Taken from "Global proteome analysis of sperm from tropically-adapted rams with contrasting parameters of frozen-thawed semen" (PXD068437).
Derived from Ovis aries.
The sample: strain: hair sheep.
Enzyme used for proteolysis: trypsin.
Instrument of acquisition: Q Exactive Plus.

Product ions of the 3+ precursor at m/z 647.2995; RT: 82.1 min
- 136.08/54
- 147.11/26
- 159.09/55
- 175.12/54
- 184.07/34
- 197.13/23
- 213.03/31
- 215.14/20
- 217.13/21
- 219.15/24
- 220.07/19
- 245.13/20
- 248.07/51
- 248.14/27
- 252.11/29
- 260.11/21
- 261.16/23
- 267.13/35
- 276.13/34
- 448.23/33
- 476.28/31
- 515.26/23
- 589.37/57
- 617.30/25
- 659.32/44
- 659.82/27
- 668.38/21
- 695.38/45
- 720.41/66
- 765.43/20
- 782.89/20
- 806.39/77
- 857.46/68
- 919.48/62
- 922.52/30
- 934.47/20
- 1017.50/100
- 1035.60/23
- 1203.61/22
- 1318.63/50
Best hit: SC[+57.0215]QFVDSVC[+57.0215]HMLLSTR 99%
Modified residues: carbamidomethylation on C2 and carbamidomethylation on C9 | Elemental formula: C80H130N24O26S3 | Monoisotopic mass: 1938.8750 Da | Precursor mass error: +0.8 ppm | Cleavages seen: 10 of 15 | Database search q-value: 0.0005 | Neutral mass: 1938.877 Da
Peak annotations: {"y1 +R": 175.12, "y4 +LST": 476.28, "y5 +L": 589.37, "y6 +M": 720.41, "y7 +H": 857.46, "y8 +C[+57.0215]": 1017.50, "y10 +SV": 1203.61, "y11 +D": 1318.63, "y11++": 659.82, "y13++ +FV": 782.89, "b2 +SC[+57.0215]": 248.07, "a2": 220.07}